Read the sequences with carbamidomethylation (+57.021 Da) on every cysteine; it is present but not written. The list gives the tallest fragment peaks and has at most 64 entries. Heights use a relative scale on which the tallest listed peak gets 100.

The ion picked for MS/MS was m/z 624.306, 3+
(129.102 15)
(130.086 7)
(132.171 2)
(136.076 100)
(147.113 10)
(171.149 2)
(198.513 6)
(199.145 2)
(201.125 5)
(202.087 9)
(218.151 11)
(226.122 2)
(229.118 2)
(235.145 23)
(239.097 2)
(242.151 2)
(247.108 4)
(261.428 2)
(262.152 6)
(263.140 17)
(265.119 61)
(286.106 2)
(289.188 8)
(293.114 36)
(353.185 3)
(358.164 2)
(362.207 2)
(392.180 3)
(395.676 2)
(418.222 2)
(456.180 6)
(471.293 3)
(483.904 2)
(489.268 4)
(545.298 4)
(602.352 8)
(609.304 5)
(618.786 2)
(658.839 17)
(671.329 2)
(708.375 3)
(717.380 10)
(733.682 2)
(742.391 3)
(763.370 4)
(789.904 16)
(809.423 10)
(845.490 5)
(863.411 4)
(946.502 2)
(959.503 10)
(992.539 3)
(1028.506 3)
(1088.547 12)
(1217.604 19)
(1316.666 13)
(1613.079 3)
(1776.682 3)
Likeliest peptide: YEYVVEENKDLAEAAK
How sure: 0.99
Competing matches: none
Mods: none
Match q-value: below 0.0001
Species: Sordaria macrospora
Identified fragments:
147.113,y1
218.151,y2
289.188,y3
489.268,y5
602.352,y6
717.380,y7
1217.604,y11
609.304,y11++
1316.666,y12
658.839,y12++
708.375,y13++
789.904,y14++
293.114,b2
456.180,b3
129.102,y1-H2O
130.086,y1-NH3
201.125,y2-NH3
265.119,a2
171.149,internal VV-CO
199.145,internal VV
229.118,internal VE
235.145,internal YV-CO
263.140,internal YV
358.164,internal VEE
362.207,internal YVV
392.180,internal EYV
136.076,imm. Y

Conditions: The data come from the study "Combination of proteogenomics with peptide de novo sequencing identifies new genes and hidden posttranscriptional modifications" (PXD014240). Species of origin: Sordaria macrospora. Conditions of this sample: strain: R19027 (wild type); genotype: wild type; genome: PRJNA391581; material: mycelium; time: 7 days; medium: BMM liquid medium; method: trypsin digestion, pH 8. The proteins underwent trypsin digestion.